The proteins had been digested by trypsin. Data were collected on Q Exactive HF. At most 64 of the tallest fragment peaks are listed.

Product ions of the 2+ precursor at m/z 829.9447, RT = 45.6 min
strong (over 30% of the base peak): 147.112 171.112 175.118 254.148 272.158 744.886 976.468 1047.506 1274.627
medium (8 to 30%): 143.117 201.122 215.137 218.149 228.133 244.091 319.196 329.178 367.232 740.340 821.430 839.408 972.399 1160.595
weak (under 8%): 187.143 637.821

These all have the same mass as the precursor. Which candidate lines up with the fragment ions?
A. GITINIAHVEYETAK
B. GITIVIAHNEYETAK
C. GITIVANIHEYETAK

GITINIAHVEYETAK, labeled A. b and y ions that find a matching peak: 13 for A, 9 for B and 9 for C.

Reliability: 99%
Labelled peaks: 143.12 = a(2), 147.11 = y(1), 171.11 = b(2), 187.14 = IT-28 internal, 201.12 = y(2)-17, 215.14 = IT internal, 218.15 = y(2), 228.13 = IN internal, 254.15 = b(3)-18, 272.16 = b(3), 319.20 = y(3), 329.18 = TIN internal, 367.23 = b(4)-18, 637.82 = y(11)^2, 740.34 = y(6), 744.89 = y(13)^2, 821.43 = p-17^2, 839.41 = y(7), 976.47 = y(8), 1047.51 = y(9), 1160.60 = y(10), 1274.63 = y(11)